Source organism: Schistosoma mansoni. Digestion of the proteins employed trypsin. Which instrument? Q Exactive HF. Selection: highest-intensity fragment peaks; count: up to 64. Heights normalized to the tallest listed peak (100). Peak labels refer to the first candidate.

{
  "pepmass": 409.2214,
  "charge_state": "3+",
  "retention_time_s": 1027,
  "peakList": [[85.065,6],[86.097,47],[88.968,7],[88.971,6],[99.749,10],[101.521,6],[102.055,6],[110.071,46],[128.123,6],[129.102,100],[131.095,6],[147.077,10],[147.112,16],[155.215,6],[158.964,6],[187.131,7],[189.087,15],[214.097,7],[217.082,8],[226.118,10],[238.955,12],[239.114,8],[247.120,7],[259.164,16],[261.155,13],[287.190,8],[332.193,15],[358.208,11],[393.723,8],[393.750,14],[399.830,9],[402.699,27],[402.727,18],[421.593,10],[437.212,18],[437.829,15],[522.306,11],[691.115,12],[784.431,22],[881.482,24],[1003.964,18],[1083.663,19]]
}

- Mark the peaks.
  147.112 y(1)
261.155 y(2)
332.193 y(3)
784.431 y(7)
881.482 y(8)
129.102 y(1)-H2O
437.212 int(PTTH)
86.097 Imm-L/I
102.055 Imm-E
110.071 Imm-H

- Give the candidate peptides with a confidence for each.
    KSEPTTHLANK: 0.99

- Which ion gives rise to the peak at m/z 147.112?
  Ion: y(1). m/z: 147.112. Corresponds to the last residue (K), charge 1+.